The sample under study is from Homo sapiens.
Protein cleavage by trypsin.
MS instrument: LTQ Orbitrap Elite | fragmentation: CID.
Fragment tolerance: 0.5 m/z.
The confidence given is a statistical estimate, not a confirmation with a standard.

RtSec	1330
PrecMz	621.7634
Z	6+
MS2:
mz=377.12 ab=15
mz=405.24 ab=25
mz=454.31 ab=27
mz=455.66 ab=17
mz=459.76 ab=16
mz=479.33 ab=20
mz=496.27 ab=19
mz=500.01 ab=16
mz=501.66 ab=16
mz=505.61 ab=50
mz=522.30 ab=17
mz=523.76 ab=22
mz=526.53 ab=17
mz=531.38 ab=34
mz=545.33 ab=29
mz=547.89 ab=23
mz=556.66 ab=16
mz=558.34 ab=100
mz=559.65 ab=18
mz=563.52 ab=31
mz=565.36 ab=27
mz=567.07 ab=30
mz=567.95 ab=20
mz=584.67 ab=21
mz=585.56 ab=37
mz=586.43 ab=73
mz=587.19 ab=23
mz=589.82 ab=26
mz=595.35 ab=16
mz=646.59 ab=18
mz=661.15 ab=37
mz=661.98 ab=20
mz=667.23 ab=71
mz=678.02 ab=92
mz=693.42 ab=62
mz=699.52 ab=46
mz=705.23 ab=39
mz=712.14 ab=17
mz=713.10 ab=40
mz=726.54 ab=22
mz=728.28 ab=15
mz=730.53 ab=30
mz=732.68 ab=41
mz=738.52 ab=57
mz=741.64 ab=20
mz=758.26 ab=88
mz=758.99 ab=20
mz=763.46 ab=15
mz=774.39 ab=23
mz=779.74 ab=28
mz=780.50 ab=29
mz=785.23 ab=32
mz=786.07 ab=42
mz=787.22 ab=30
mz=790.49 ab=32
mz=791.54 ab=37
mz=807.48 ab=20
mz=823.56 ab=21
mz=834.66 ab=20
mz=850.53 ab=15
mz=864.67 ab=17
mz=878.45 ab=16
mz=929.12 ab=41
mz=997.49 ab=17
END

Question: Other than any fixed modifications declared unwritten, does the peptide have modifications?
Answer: Yes, this peptide carries carbamidomethylation on C2, carbamidomethylation on C12, carbamidomethylation on C19 and carbamidomethylation on C23.

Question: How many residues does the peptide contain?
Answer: The peptide has 31 residues.

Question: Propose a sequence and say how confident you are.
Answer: NC[Carbamidomethyl]ETHKDDQLIC[Carbamidomethyl]VNENGGC[Carbamidomethyl]EQYC[Carbamidomethyl]SDHTGTKR, secure, 99%

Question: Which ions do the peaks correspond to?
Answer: y9++ = 531.38, y5-NH3 = 545.33, y17+++ = 667.23, b11++ = 678.02, y6 = 699.52, y18+++ = 705.23, y20+++ = 791.54, b13++ = 807.48, b14++ = 864.67, y15++ = 878.45, b15++ = 929.12

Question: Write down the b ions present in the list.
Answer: b11, b13, b14 and b15.

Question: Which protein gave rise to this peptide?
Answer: Coagulation factor VII (F7, P08709), residues 140 to 170.